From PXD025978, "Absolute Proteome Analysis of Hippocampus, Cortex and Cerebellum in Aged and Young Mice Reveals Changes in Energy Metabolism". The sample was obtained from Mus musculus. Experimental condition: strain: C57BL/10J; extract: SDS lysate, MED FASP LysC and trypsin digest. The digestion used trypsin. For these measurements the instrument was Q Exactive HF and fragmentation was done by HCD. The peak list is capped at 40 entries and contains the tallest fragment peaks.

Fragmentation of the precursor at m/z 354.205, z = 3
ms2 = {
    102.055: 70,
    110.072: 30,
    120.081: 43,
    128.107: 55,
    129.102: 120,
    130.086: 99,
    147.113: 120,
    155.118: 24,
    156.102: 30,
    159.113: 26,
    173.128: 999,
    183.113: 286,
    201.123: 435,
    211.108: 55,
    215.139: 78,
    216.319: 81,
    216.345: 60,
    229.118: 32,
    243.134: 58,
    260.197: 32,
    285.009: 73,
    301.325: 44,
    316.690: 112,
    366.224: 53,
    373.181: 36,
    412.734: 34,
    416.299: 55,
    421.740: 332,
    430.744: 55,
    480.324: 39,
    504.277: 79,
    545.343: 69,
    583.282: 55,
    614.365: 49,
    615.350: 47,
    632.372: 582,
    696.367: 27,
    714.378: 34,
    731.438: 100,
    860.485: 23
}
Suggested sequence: SLEVSERLK
Probability: 99%
Modified residues: none | Molecular formula: C45H81N13O16 | Calculated mass: 1059.5924 Da | Intensity explained: 84% | Bonds covered: 7 of 8 | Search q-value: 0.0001 | Protein match: cAMP-dependent protein kinase type II-beta regulatory subunit (Prkar2b, P31324) | Residues: 277-285 | Precursor neutral mass: 1059.593 Da | Order taken from the database: S1-L2
Fragment ions: a2 = 173.128, y5 = 632.372, b2 = 201.123, y7-H2O^2+ = 421.740, b2-H2O = 183.113, y1-H2O = 129.102, y1 = 147.113, y5^2+ = 316.690, y6 = 731.438, y1-NH3 = 130.086, LE-CO internal = 215.139, Imm-E = 102.055, y4 = 545.343, LE internal = 243.134, y7^2+ = 430.744, y3 = 416.299, EV-H2O internal = 211.108, y6^2+ = 366.224, y5-H2O = 614.365, y5-NH3 = 615.350, SER internal = 373.181, EV internal = 229.118, y2 = 260.197, y7 = 860.485